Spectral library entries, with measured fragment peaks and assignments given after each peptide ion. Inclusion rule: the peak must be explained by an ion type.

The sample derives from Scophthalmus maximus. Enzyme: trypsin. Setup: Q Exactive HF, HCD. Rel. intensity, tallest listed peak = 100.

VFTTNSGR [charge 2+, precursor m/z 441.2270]
{120.081, 71} immonium F
{175.120, 12} y1
{219.149, 60} a2
{221.128, 4} internal FT-28
{232.140, 3} y2
{247.143, 15} b2
{249.125, 4} internal FT
{309.156, 3} y6-18^2+
{319.172, 4} y3
{382.687, 13} y7-18^2+
{432.223, 12} p-18^2+
{433.214, 12} y4
{534.262, 25} y5
{617.304, 4} y6-18
{618.289, 5} y6-17
{635.310, 100} y6
{764.364, 9} y7-18
{782.377, 24} y7
Estimated confidence: very high, 99%

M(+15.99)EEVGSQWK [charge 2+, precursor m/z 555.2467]
{129.102, 84} y1-18
{130.086, 30} y1-17
{147.113, 78} y1
{159.092, 24} immonium W
{213.086, 12} b2-64
{249.091, 42} a2
{259.074, 17} b2-18
{277.086, 61} b2
{333.191, 40} y2
{342.128, 18} b3-64
{406.124, 63} b3
{441.199, 12} b4-64
{523.248, 78} p-64^2+
{546.741, 16} p-17^2+
{548.287, 14} y4
{605.304, 100} y5
{704.374, 82} y6
{815.406, 16} y7-18
{833.413, 74} y7
{944.456, 13} y8-18
{962.464, 25} y8
Estimated confidence: high, 90%

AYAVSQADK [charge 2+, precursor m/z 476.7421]
{129.102, 24} y1-18
{130.086, 16} y1-17
{136.076, 74} immonium Y
{147.113, 39} y1
{207.113, 99} a2
{235.108, 45} b2
{262.141, 6} y2
{306.144, 19} b3
{333.179, 9} y3
{402.160, 6} internal SQAD
{548.267, 35} y5
{647.335, 35} y6
{718.373, 100} y7
Estimated confidence: very high, 99%

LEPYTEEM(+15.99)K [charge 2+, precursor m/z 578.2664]
{129.103, 15} y1-18
{130.086, 4} y1-17
{136.076, 27} immonium Y
{147.113, 12} y1
{215.139, 51} a2
{243.134, 27} b2
{294.148, 8} y2
{425.204, 22} y7-64^2+
{448.196, 15} y7-18^2+
{457.202, 100} y7^2+
{552.232, 5} y4
{589.283, 7} y5-64
{620.254, 5} internal PYTEE
{653.281, 32} y5
{816.343, 22} y6
{849.400, 30} y7-64
{913.396, 55} y7
Estimated confidence: very high, 99%

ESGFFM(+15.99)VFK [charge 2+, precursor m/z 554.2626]
{120.081, 100} immonium F
{129.102, 11} y1-18
{130.086, 11} y1-17
{147.113, 28} y1
{189.087, 16} a2
{199.071, 12} b2-18
{217.082, 8} b2
{292.130, 6} internal SGF
{294.181, 21} y2
{295.111, 6} internal FM(+15.99)
{344.180, 5} y5^2+
{393.249, 13} y3
{394.180, 8} internal FM(+15.99)V
{403.162, 9} b4-18
{417.717, 5} y6^2+
{476.289, 6} y4-64
{540.285, 21} y4
{623.355, 22} y5-64
{687.353, 57} y5
{697.261, 8} b6-18
{770.421, 4} y6-64
{827.446, 13} y7-64
{834.418, 8} y6
{891.444, 21} y7
{914.473, 5} y8-64
{978.482, 6} y8
Estimated confidence: very high, 99%